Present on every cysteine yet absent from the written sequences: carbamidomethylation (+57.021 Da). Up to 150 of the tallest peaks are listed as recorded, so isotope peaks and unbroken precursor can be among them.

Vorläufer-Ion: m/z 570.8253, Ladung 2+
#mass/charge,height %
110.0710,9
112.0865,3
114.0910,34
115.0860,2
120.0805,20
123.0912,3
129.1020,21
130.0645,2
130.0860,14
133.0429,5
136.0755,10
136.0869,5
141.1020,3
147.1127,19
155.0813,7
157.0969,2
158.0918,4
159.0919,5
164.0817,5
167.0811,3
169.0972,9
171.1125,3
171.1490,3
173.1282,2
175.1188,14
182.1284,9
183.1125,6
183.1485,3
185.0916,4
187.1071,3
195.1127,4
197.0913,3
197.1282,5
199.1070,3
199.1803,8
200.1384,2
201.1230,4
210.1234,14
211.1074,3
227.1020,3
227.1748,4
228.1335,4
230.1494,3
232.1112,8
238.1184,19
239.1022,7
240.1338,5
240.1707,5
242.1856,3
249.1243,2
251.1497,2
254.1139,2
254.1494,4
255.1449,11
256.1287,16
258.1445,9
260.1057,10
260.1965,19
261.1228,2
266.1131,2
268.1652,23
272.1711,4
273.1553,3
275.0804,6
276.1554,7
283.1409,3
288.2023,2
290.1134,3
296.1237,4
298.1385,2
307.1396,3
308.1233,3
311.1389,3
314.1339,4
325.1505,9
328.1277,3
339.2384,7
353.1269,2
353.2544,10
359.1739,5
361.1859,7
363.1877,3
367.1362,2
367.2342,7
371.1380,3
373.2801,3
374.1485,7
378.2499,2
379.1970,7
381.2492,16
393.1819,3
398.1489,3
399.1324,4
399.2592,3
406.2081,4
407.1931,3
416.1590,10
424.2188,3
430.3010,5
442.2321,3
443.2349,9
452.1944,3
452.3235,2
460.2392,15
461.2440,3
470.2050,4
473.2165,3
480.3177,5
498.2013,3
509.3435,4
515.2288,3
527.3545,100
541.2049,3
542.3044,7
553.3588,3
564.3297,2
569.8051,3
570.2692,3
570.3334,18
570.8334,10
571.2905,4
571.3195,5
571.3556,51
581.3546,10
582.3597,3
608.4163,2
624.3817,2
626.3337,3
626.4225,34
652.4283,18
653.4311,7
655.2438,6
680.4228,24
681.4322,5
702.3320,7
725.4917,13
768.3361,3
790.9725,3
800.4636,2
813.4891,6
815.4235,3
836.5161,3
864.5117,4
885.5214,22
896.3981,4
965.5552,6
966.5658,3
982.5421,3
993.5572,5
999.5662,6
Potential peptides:
1. [+42.0106]-VNCVVPGIIK - 99%
Chemical formula: C51H89N13O14S
Theoretical neutral mass: 1139.6373 Da
Precursor mass error: -1.1 ppm
Share of listed intensity explained: 40%
Bond coverage: 9 of 9
Protein: Dehydrogenase/reductase SDR family member 2, mitochondrial (DHRS2, Q13268)
Residues: 210-219
Taxon: Homo sapiens
Fragment ions:
114.0910 → a1
129.1020 → y1-H2O
130.0860 → y1-NH3
133.0429 → imm(C(cam))
147.1127 → y1
228.1335 → a2
238.1184 → b2-H2O
239.1022 → b2-NH3
242.1856 → y2-H2O
254.1494 → int VPG
256.1287 → b2
260.1965 → y2
268.1652 → int PGI
359.1739 → int CVV
367.2342 → int VPGI
373.2801 → y3
374.1485 → int NCV
381.2492 → int PGII
398.1489 → b3-H2O
399.1324 → b3-NH3
416.1590 → b3
430.3010 → y4
473.2165 → int NCVV
498.2013 → b4-NH3
515.2288 → b4
527.3545 → y5
626.4225 → y6
725.4917 → y7
885.5214 → y8
982.5421 → y9-NH3
999.5662 → y9

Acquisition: Sample species: Homo sapiens. Sample conditions: clinical group: histologically normal; time: adult; material: urinary bladder; extract: SDS-PAGE gel protein fractionation; method: gel fractionation, LTQ Orbitrap Elite; fraction: 19. Digestion of the proteins employed trypsin. The fragments were produced by HCD.